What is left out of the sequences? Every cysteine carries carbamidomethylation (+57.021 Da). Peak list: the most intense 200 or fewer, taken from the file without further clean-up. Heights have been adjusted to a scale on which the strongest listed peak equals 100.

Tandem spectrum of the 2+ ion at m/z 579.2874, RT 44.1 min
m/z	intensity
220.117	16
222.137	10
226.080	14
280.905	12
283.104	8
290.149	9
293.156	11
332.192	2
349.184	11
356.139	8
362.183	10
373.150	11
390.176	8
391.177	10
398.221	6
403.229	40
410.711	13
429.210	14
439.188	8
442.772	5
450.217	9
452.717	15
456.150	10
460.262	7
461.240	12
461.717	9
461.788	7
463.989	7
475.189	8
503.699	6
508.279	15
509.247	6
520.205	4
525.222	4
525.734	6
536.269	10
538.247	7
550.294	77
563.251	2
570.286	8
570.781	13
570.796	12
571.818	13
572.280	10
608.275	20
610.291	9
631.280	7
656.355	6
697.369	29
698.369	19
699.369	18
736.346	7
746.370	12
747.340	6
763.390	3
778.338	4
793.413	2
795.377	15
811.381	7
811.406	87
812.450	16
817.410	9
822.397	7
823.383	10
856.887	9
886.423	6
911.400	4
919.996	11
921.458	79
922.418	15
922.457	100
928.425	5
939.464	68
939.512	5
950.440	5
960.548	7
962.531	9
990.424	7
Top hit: AFQNFFLDR
Reliability: 99%
Modified residues: none
Formula: C55H76N14O14
Calculated monoisotopic mass: 1156.5665 Da
Error: -5.4 ppm
Explained intensity: 43%
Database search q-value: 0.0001
Source protein: Myo-inositol 2-dehydrogenase IdhA (idhA, A0A0H3C7V9)
Location: 269-277
Organism: Caulobacter vibrioides
Specificity: one end was not made by the enzyme
Stretches of unproven order: A1-F2, D8-R9
Fragment annotation:
- y6, 811.406
- y7-H2O, 921.458
- y4, 550.294
- y7, 939.464
- y3, 403.229
- y5, 697.369
- b5, 608.275
- y5 iso1, 698.369
- parent-NH3²⁺, 570.781
- y7-H2O²⁺, 461.240
- y5²⁺, 349.184
- y2, 290.149
- y7-NH3²⁺, 461.717
- parent-H2O²⁺, 570.286
- internal FQN, 390.176

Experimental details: The sample was obtained from Caulobacter vibrioides NA1000. The sample: strain: NA1000; medium: PYE. Digest: trypsin. MS/MS acquired on timsTOF Pro.